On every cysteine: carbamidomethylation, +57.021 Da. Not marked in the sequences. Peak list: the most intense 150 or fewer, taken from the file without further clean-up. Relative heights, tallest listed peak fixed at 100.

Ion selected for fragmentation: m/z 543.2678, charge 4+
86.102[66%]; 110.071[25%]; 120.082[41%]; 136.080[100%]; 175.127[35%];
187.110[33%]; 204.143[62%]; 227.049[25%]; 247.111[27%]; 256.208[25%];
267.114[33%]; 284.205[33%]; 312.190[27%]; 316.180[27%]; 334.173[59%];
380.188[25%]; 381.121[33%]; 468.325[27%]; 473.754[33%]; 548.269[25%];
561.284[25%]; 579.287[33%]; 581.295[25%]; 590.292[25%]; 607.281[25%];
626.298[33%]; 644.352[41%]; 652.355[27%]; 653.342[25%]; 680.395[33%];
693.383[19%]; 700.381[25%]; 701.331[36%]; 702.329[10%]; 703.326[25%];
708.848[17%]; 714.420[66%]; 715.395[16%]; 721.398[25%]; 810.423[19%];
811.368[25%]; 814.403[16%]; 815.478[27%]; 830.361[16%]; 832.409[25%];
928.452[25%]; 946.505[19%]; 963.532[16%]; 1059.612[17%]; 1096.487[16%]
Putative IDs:
#1 YGIICM(ox)EDLIHEIYTVGK (confidence 0.90)
Mods: oxidation on M6 | Molecular formula: C97H152N22O30S2 | Monoisotopic mass: 2169.0486 Da | Error: -3.0 ppm | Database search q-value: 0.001
Assignments: 680.395 -> y6, 946.505 -> y8, 473.754 -> y8 2+, 644.352 -> y11 2+, 334.173 -> b3, 607.281 -> b5, 187.110 -> y2-NH3, 110.071 -> immonium H

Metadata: Sample origin: Homo sapiens. Experimental condition: strain: 201B7 induced pluripotent stem cell line (passage 32); material: cell lysate tryptic digest. Digest: trypsin. Acquisition was done on TripleTOF 5600.